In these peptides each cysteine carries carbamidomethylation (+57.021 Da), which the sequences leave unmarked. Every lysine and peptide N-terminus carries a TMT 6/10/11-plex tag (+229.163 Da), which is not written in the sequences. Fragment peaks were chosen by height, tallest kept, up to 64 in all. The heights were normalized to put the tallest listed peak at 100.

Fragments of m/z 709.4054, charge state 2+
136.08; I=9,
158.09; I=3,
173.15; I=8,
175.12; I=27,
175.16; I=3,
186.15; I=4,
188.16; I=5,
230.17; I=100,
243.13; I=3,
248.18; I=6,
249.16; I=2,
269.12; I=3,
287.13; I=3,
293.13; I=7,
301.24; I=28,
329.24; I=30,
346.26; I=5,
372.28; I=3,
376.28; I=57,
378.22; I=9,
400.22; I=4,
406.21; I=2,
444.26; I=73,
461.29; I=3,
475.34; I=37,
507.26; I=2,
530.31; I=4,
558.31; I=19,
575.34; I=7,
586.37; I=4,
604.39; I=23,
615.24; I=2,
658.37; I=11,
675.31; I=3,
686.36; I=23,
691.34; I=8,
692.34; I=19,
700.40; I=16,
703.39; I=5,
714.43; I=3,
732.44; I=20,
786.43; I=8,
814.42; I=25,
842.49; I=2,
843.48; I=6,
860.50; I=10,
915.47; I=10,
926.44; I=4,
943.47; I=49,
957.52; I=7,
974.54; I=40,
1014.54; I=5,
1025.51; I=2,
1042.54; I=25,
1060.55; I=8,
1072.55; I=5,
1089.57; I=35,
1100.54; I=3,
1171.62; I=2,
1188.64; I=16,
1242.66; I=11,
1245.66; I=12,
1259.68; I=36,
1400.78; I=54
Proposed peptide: VDNQQEVK
Match confidence: confident, 99%
Could also be: none
Modifications: only the fixed ones | Molecular formula: C55[13C]8H106N14[15N]2O20 | Error: -1.1 ppm | Matched intensity: 70% | Cleavages seen: 7 of 7 | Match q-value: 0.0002
Assignments: {"230.17": "whole tag", "444.26": "b2", "376.28": "y1", "943.47": "b6", "974.54": "y6", "475.34": "y2", "1089.57": "y7", "329.24": "b1", "301.24": "a1", "1042.54": "b7", "814.42": "b5", "686.36": "b4", "604.39": "y3", "732.44": "y4", "558.31": "b3", "700.40": "precursor-18^2", "658.37": "a4", "915.47": "a6", "860.50": "y5", "786.43": "a5", "957.52": "y6-17", "843.48": "y5-17", "1014.54": "a7", "1072.55": "y7-17", "530.31": "a3", "586.37": "y3-18", "926.44": "b6-17", "714.43": "y4-18", "1025.51": "b7-17", "842.49": "y5-18"}

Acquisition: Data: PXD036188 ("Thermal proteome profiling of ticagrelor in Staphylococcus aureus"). This one is from Staphylococcus aureus. Sample details: tmt mix: ticagrelor doses and temperatures (2D thermal proteome profiling). Protease used: trypsin. Spectrometer: Q Exactive.